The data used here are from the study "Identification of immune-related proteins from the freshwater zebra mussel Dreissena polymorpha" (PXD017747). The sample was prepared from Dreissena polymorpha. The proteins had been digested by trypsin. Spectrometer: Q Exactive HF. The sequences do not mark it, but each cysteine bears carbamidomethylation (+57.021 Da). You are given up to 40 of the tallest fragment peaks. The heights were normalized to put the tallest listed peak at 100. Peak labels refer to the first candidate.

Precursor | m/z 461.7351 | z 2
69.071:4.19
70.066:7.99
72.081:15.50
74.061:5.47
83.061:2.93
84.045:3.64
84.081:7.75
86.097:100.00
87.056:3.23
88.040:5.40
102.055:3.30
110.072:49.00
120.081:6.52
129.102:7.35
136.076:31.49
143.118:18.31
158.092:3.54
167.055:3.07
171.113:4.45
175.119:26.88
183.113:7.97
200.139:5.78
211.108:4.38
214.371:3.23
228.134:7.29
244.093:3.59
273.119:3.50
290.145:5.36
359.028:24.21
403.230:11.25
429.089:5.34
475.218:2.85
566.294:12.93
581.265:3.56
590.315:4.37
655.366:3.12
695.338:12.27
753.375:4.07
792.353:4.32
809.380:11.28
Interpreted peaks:
175.119  y1 +R
290.145  y2 +D
403.230  y3 +I
566.294  y4 +Y
695.338  y5 +E
809.380  y6 +N
228.134  b2 +IN
158.092  y1-NH3
273.119  y2-NH3
792.353  y6-NH3
211.108  b2-NH3
200.139  a2
244.093  internal NE
84.045  imm E-H2O
86.097  imm L/I
87.056  imm N
88.040  imm D
102.055  imm E
136.076  imm Y
Ranked matches:
#1 INEYIDR [very strong]
PTMs: none; Elemental formula: C40H63N11O14; Monoisotopic mass: 921.4556 Da; Precursor mass error: +0.1 ppm; Matched intensity: 58%; Protein match: Ras GTPase-activating-like protein IQGAP1 (DPMN_106592, A0A9D4K591); Residues: 667-673; Protein's organism: Dreissena polymorpha; Measured neutral mass: 921.456 Da; Residues whose order the peaks leave open: none